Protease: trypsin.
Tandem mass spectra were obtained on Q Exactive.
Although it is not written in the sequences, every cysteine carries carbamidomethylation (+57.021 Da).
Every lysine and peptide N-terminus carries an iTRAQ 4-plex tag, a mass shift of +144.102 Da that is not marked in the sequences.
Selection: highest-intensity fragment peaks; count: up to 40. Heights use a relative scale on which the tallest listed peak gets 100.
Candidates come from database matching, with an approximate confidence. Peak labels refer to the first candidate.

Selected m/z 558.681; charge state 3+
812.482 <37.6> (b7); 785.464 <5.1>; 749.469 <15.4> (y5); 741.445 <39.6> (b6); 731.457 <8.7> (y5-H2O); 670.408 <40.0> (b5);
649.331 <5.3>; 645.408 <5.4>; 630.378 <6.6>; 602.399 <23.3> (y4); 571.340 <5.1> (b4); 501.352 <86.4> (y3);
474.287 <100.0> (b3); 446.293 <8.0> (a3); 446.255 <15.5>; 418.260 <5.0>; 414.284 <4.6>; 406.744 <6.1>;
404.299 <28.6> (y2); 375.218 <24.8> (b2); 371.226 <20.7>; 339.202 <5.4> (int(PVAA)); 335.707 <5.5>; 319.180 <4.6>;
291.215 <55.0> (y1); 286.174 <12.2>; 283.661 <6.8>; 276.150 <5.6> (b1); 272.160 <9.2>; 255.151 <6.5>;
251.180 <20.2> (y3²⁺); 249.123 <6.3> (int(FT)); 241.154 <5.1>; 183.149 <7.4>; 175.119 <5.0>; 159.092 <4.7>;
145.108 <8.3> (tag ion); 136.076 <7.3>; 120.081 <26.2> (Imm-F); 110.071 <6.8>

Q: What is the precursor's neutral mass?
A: The neutral mass is 1673.021 Da, from (m/z − 1.00728) × 3.

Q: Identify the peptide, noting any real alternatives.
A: MVVPVAALFTPLK [confident]

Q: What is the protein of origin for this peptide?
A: Protein transport protein Sec23A (Sec23a, Q01405), residues 34 to 46.